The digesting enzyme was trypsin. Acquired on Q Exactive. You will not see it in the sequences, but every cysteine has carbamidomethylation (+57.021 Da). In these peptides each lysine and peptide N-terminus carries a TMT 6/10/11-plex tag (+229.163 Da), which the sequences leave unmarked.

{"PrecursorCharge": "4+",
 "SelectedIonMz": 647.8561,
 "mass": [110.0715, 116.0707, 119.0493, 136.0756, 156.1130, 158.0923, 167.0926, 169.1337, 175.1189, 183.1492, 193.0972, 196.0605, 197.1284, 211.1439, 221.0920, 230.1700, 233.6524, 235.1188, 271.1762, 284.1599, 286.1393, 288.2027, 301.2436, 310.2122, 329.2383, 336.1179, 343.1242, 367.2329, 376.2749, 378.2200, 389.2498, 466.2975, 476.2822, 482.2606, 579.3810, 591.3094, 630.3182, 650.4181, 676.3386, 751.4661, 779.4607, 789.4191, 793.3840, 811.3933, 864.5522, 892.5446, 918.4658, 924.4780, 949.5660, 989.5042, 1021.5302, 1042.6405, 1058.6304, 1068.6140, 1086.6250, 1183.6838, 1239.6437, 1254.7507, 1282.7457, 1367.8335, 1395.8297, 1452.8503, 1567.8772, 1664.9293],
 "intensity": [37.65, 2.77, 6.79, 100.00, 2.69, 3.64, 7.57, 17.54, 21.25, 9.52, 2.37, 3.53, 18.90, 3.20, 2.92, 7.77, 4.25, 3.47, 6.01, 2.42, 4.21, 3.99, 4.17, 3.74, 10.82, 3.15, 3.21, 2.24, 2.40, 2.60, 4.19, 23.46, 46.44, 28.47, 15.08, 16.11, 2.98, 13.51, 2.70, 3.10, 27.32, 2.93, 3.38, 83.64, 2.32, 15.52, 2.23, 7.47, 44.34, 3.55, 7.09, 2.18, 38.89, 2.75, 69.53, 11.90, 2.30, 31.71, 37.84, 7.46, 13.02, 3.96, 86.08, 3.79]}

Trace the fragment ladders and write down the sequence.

The neutral mass calculated from the precursor m/z 647.8561 and charge 4+ is 2587.395 Da.

y series (read from the C-terminus; start 19.018, water plus a proton):
y1 175.1189: +156.1011 = R
y2 288.2027: +113.0838 = L/I
y3 389.2498: +101.0471 = T
y4 476.2822: +87.0324 = S
y5 591.3094: +115.0272 = D
y7 811.3933: +220.0839 = a gap that could be G + Y
y8 924.4780: +113.0847 = L/I
y9 1021.5302: +97.0522 = P
Going from the last y ion to the whole peptide (MH+): 1566.87 = an unassigned stretch

Beginning at a proton (1.007), read the b ions from the N-terminus:
b1 329.2383: +328.2310 = V with the terminal +229.16
b2 466.2975: +137.0592 = H
b3 579.3810: +113.0835 = L/I
b4 650.4181: +71.0371 = A
b5 779.4607: +129.0426 = E
b6 892.5446: +113.0839 = L/I
b7 949.5660: +57.0214 = G
b8 1086.6250: +137.0590 = H
b9 1183.6838: +97.0588 = P
b10 1282.7457: +99.0619 = V
b11 1395.8297: +113.0840 = L/I
b12 1452.8503: +57.0206 = G
b13 1567.8772: +115.0269 = D
b14 1664.9293: +97.0521 = P

Partial sequence: VHLAELGHPVLGDPL[220.0839 Da]DSTLR. Leu and Ile weigh the same, so both are written L.

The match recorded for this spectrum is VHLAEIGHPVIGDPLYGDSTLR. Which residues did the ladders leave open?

The gap of 220.0839 is YG, calculated 220.085.
Its calculated mass is 2587.396 Da, and the precursor gives 2587.395.

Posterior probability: 0.99
Identified fragments:
175.1189 → y1
288.2027 → y2
389.2498 → y3
476.2822 → y4
591.3094 → y5
811.3933 → y7
924.4780 → y8
1021.5302 → y9
329.2383 → b1
466.2975 → b2
233.6524 → b2^2+
579.3810 → b3
650.4181 → b4
779.4607 → b5
892.5446 → b6
949.5660 → b7
1086.6250 → b8
1183.6838 → b9
1282.7457 → b10
1395.8297 → b11
1452.8503 → b12
1567.8772 → b13
1664.9293 → b14
158.0923 → y1-NH3
271.1762 → y2-NH3
630.3182 → y6-H2O
793.3840 → y7-H2O
1068.6140 → b8-H2O
301.2436 → a1
751.4661 → a5
864.5522 → a6
1058.6304 → a8
1254.7507 → a10
1367.8335 → a11
169.1337 → int PV-CO
183.1492 → int PL-CO
193.0972 → int YG-CO
197.1284 → int PV
211.1439 → int PL
221.0920 → int YG
235.1188 → int HP
286.1393 → int IGD
310.2122 → int PVI
336.1179 → int YGD
367.2329 → int PVIG
482.2606 → int PVIGD
110.0715 → imm. H
136.0756 → imm. Y
230.1700 → tag ion